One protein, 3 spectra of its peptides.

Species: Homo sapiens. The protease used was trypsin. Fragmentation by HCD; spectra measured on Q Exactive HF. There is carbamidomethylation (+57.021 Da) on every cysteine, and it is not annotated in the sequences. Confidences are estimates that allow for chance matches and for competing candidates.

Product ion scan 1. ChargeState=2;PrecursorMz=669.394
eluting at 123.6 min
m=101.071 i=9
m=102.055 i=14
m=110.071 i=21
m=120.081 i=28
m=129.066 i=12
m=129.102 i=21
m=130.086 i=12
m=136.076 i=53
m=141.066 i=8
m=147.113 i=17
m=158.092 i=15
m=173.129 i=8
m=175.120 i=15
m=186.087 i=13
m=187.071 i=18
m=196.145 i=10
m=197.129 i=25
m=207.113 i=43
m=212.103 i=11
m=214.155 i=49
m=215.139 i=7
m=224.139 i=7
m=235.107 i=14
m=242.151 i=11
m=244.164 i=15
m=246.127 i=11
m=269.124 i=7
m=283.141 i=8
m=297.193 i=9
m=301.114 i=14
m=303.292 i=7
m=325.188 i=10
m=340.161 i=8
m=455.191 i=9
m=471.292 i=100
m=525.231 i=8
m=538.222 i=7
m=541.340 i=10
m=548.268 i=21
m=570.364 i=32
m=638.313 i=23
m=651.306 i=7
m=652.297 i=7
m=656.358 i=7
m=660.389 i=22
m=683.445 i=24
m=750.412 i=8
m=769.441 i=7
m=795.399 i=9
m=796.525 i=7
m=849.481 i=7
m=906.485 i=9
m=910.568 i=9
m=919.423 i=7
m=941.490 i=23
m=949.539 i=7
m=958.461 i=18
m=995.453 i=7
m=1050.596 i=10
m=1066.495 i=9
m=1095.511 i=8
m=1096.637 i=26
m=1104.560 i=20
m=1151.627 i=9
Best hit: QIGENLIVPGGIK
Match confidence: high, 99%
Identified fragments: 147.113 -> y1 | 471.292 -> y5 | 570.364 -> y6 | 683.445 -> y7 | 796.525 -> y8 | 910.568 -> y9 | 1096.637 -> y11 | 242.151 -> b2 | 129.102 -> y1-H2O | 130.086 -> y1-NH3 | 224.139 -> b2-H2O | 525.231 -> b5-NH3 | 638.313 -> b6-NH3 | 750.412 -> b7-H2O | 849.481 -> b8-H2O | 101.071 -> a1 | 214.155 -> a2 | 660.389 -> prec-H2O^2 | 212.103 -> internal PGG | 301.114 -> internal GEN | 325.188 -> internal PGGI | 102.055 -> immonium E
Further peaks fit a co-eluting peptide: SFYGDLDSPLPK, 2+, precursor 669.83. Ions: 235.107 -> b2 | 244.164 -> y2 | 455.191 -> b4 | 656.358 -> y6 | 769.441 -> y7 | 941.490 -> y9 | 1104.560 -> y10

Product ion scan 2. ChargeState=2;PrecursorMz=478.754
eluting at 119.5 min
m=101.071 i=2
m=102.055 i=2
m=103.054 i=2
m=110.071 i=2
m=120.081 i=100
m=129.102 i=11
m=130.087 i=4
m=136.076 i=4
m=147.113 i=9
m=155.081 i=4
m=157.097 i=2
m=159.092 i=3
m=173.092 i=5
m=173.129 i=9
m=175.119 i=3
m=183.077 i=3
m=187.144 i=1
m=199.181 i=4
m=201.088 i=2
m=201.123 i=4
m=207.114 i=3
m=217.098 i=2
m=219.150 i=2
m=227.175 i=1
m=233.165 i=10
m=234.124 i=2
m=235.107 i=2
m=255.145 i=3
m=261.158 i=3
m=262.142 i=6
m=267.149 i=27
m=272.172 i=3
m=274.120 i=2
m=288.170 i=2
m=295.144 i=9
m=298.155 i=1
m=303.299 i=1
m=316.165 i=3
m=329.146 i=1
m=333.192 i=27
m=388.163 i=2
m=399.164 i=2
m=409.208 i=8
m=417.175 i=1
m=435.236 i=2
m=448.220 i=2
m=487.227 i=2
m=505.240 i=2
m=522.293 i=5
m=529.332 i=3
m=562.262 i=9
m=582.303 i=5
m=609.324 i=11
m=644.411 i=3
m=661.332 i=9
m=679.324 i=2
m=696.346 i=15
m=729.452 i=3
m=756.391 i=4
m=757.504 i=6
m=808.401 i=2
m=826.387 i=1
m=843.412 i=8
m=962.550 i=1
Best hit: IFNFYPR
Match confidence: high, 99%
Identified fragments: 175.119 -> y1 | 272.172 -> y2 | 435.236 -> y3 | 582.303 -> y4 | 696.346 -> y5 | 843.412 -> y6 | 261.158 -> b2 | 255.145 -> y2-NH3 | 679.324 -> y5-NH3 | 826.387 -> y6-NH3 | 505.240 -> b4-NH3 | 233.165 -> a2 | 120.081 -> immonium F | 136.076 -> immonium Y
Further peaks fit a co-eluting peptide: EAFSLFDK, 2+, precursor 478.74. Ions: 147.113 -> y1 | 201.088 -> b2 | 409.208 -> y3 | 522.293 -> y4 | 609.324 -> y5 | 756.391 -> y6

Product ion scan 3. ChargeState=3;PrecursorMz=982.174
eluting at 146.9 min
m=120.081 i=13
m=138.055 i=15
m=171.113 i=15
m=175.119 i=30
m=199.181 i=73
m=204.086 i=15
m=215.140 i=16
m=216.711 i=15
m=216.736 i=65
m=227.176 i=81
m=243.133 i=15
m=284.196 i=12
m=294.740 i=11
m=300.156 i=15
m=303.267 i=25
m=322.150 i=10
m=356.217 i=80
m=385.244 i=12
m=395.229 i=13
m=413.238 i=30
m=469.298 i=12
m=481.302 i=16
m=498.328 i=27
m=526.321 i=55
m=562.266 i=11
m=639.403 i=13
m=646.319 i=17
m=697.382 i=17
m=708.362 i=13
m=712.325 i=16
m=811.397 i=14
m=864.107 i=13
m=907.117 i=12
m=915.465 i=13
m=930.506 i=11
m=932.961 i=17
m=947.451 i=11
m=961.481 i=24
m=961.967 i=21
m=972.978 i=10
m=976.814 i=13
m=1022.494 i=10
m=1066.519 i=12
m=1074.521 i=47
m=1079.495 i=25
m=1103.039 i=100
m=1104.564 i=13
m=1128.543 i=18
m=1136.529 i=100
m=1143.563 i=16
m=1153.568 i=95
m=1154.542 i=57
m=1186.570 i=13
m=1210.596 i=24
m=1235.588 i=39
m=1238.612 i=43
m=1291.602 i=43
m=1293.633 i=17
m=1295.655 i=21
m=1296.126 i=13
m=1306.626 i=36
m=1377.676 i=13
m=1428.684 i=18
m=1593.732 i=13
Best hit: LLELGITGPEGHVLSHPEEVEAEAVYR
Match confidence: high, 99%
Identified fragments: 175.119 -> y1 | 708.362 -> y6 | 1291.602 -> y11 | 646.319 -> y11^2 | 1428.684 -> y12 | 932.961 -> y16^2 | 961.481 -> y17^2 | 1074.521 -> y19^2 | 1103.039 -> y20^2 | 1153.568 -> y21^2 | 1238.612 -> y23^2 | 227.176 -> b2 | 356.217 -> b3 | 469.298 -> b4 | 526.321 -> b5 | 639.403 -> b6 | 199.181 -> a2 | 498.328 -> a5 | 171.113 -> internal LG | 215.140 -> internal IT | 243.133 -> internal LE | 284.196 -> internal LGI | 300.156 -> internal ELG | 322.150 -> internal SHP | 385.244 -> internal LGIT | 413.238 -> internal LELG

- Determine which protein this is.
  Dihydropyrimidinase-related protein 4 (DPYSL4, O14531).

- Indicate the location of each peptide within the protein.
  QIGENLIVPGGIK (44-56), LLELGITGPEGHVLSHPEEVEAEAVYR (212-238), IFNFYPR (391-397).

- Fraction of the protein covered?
  47 of 572 residues, which is 8%.